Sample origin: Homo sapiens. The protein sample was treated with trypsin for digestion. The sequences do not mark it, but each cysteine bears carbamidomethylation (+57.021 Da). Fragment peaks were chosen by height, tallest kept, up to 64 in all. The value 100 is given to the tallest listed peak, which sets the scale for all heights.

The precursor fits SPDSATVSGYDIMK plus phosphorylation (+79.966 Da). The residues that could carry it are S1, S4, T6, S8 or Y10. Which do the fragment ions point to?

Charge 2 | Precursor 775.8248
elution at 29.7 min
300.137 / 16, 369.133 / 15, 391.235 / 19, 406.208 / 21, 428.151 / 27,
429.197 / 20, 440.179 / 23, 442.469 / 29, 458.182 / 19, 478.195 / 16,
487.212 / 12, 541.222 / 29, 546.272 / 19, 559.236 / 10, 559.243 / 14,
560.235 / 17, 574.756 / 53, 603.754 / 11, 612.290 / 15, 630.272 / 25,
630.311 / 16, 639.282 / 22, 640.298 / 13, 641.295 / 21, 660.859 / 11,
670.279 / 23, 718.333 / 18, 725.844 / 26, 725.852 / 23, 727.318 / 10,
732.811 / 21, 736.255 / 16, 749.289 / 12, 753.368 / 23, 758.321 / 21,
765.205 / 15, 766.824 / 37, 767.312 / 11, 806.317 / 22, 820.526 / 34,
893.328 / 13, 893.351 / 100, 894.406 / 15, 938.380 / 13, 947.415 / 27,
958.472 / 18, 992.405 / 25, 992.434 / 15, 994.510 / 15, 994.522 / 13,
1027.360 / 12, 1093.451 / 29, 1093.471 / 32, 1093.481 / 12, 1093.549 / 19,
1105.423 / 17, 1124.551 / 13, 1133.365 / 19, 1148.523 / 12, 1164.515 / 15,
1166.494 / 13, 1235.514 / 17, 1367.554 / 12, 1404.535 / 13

The modified residue is Y10: SPDSATVSGY(+79.97)DIMK. A fit to y5 at 749.289 and y6 at 806.317 is obtained with Y10 and not with S8. Y10 fits y6 at 806.317, y7 at 893.351 and y8 at 992.405; the alternative, T6, fails to. For y7 at 893.351, y8 at 992.405 and y9 at 1093.471, Y10 gives a match and placement on S4 gives none.

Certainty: 99%
Annotation:
| m/z | ion |
|---|---|
| 391.235 | y3 |
| 440.179 | b5-18 |
| 458.182 | b5 |
| 541.222 | b6-18 |
| 559.236 | b6 |
| 640.298 | b7-18 |
| 727.318 | b8-18 |
| 749.289 | y5 |
| 766.824 | precursor-18^2 |
| 767.312 | precursor-17^2 |
| 806.317 | y6 |
| 893.351 | y7 |
| 992.405 | y8 |
| 1027.360 | b10-18 |
| 1093.471 | y9 |
| 1164.515 | y10 |
| 1404.535 | b13 |